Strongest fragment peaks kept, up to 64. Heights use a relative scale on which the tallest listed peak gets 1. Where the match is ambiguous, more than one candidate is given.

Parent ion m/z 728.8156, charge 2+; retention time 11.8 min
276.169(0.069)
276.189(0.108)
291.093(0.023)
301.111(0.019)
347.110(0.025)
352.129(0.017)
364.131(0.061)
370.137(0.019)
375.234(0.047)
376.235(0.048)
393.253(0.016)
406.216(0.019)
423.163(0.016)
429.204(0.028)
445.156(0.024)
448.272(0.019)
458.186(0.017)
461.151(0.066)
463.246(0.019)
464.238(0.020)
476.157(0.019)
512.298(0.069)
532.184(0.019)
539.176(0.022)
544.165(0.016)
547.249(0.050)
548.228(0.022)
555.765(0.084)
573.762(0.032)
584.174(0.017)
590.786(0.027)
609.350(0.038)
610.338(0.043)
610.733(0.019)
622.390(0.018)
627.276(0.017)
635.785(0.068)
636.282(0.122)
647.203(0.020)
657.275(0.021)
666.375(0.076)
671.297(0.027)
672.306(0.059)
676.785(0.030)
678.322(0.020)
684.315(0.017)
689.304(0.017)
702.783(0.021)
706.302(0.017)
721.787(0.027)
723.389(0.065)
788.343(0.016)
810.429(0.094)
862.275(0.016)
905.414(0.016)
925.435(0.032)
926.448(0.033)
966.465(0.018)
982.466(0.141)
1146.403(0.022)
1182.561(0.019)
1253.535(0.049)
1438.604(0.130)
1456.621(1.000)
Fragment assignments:
ion	m/z
y_2	276.169
y_3	375.234
y_4	512.298
y_5	609.350
y_6	666.375
y_7	723.389
y_8	810.429
y_9	925.435
y_10	982.466
y_11++	555.765
y_12++	635.785
y_13++	671.297
b_5	532.184
b_6	647.203
y_11-NH3++	547.249
y_12-NH3	1253.535
y_12-NH3++	627.276
parent	1456.621
Interpretation: DAC[+57.0215]QGDSGGPHVTR [very strong, 99%]
Calculated monoisotopic mass: 1455.6161 Da; Precursor mass error: +0.4 ppm; Cleavages seen: 12 of 13; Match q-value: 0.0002; Precursor neutral mass: 1455.617 Da

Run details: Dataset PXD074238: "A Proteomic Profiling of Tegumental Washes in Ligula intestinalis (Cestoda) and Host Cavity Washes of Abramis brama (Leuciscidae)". Sample conditions: extract: PBS wash with protease inhibitors. Protein digestion was performed with trypsin. Acquired on timsTOF Pro.